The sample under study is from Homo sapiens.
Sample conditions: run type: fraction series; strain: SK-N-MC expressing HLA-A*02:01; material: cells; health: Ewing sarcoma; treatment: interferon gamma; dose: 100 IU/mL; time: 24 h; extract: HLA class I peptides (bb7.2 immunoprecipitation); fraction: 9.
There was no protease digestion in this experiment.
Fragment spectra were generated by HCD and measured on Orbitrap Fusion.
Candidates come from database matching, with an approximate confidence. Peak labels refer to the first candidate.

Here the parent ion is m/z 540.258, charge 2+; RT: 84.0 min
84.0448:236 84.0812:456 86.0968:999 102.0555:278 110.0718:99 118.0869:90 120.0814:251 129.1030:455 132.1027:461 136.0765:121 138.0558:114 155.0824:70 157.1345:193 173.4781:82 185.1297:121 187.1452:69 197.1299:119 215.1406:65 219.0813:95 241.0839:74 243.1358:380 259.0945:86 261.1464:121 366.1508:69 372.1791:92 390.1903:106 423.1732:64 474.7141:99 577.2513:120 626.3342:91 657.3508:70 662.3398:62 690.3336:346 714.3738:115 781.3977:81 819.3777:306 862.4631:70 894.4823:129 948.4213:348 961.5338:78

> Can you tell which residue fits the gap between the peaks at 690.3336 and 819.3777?
The observed gap, 129.0441, agrees with the residue mass of glutamate (E), 129.0426.

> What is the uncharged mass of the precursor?
The expression (m/z − 1.00728) × 2 evaluates to 1078.501 Da.

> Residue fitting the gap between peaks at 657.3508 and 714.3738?
With a residue mass of 57.0215, glycine (G) matches the gap of 57.0230.

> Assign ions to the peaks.
132.1027: y1
261.1464: y2
390.1903: y3
657.3508: y6
714.3738: y7
219.0813: b2
366.1508: b3
423.1732: b4
577.2513: b6
690.3336: b7
819.3777: b8
948.4213: b9
243.1358: y2-H2O
372.1791: y3-H2O
155.0824: b2-CH4SO
626.3342: b7-CH4SO
662.3398: a7
241.0839: int EE-H2O
259.0945: int EE
84.0448: immonium E-H2O
86.0968: immonium L/I
102.0555: immonium E
120.0814: immonium F

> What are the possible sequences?
AM[+15.9949]FGPGLEEL (prob. 99%)

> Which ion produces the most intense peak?
m/z 86.0968 represents immonium L/I, namely the immonium ion of leucine or isoleucine.